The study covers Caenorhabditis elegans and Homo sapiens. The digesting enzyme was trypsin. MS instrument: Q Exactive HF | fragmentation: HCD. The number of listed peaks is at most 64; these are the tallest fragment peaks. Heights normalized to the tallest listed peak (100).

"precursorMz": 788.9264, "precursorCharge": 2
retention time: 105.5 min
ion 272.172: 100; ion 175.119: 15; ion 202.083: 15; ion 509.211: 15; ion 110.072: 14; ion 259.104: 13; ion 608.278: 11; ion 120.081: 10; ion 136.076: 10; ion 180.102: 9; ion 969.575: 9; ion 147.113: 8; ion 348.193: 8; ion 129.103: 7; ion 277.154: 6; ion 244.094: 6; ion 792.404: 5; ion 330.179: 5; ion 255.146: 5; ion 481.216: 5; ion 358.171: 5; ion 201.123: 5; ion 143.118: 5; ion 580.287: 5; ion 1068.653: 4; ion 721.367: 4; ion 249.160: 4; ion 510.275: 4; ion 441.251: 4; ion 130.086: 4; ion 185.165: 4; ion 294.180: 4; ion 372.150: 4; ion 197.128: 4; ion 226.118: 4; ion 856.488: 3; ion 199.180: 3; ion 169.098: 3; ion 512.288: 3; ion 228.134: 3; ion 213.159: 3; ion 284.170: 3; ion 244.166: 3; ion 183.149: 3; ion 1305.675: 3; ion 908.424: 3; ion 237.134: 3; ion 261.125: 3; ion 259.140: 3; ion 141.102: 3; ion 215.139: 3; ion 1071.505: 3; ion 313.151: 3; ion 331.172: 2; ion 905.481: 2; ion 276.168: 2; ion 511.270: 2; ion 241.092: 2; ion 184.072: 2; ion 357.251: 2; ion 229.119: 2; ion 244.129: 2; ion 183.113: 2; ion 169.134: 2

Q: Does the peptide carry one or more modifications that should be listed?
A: Nope.

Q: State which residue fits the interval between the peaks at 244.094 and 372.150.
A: gap=128.056; residue=glutamine (Q); residue mass=128.059

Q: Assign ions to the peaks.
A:
| m/z | ion |
|---|---|
| 175.119 | y1 |
| 272.172 | y2 |
| 856.488 | y8 |
| 969.575 | y9 |
| 1068.653 | y10 |
| 244.094 | b2 |
| 372.150 | b3 |
| 509.211 | b4 |
| 608.278 | b5 |
| 721.367 | b6 |
| 792.404 | b7 |
| 905.481 | b8 |
| 1305.675 | b12 |
| 255.146 | y2-NH3 |
| 481.216 | a4 |
| 580.287 | a5 |
| 185.165 | int(VL-CO) |
| 197.128 | int(LT-H2O) |
| 213.159 | int(VL) |
| 215.139 | int(LT) |
| 237.134 | int(HV) |
| 110.072 | Imm-H |

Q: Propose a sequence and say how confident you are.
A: DQQHVLALTIADPR - secure

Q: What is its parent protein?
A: Putative syntaxin-2 (syx-2, Q20574, Caenorhabditis elegans), residues 57 to 70.